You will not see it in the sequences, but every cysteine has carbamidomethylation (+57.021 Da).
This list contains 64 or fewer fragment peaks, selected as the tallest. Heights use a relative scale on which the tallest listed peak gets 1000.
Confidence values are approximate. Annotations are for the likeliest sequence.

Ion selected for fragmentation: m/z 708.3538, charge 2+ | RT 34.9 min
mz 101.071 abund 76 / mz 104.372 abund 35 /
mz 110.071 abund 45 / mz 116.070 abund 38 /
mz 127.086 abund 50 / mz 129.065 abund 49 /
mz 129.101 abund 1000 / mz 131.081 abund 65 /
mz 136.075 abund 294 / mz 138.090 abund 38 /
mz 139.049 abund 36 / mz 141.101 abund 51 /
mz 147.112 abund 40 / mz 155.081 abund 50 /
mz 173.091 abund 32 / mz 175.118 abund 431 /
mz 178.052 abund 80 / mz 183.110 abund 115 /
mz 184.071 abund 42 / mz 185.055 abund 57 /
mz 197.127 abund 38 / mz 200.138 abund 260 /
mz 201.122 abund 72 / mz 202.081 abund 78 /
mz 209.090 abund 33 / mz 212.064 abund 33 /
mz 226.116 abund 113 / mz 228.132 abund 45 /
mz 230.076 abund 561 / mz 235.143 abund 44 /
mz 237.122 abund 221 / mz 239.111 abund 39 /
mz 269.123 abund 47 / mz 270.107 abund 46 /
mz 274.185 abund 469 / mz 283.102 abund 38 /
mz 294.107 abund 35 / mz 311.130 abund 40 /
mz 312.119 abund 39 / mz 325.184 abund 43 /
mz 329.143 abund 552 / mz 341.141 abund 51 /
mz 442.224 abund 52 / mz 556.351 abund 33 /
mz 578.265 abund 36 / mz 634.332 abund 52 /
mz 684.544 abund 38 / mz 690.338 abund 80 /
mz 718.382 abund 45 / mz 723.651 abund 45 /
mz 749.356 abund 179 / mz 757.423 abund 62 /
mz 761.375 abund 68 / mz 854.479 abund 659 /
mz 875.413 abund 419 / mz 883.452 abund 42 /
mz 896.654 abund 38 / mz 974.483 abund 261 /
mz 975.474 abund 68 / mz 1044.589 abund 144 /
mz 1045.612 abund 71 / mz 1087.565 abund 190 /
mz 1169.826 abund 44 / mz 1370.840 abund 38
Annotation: y1 = 175.118; y2 = 274.185; y6 = 690.338; y7 = 761.375; y8 = 875.413; y9 = 974.483; y10 = 1087.565; b2 = 230.076; b3 = 329.143; b4 = 442.224; b2-H2O = 212.064; b3-H2O = 311.130; b3-NH3 = 312.119; a2 = 202.081
Proposed peptide: NDVLVNATAEDVR, firm
Mods: none
Formula: C58H98N18O23
Mass error: -8.6 ppm
Matched intensity: 40%
Bonds covered: 8 of 12
Order not shown by the fragments: N1-D2, T8-D11

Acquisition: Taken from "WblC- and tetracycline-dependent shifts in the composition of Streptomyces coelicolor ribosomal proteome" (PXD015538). The biological material was derived from Streptomyces coelicolor A3(2). Sample details: strain: A3(2); material: 70S ribosome fraction; genotype: wild type; treatment: untreated. The peptides result from digestion with trypsin. Run on Q Exactive, fragmented with HCD.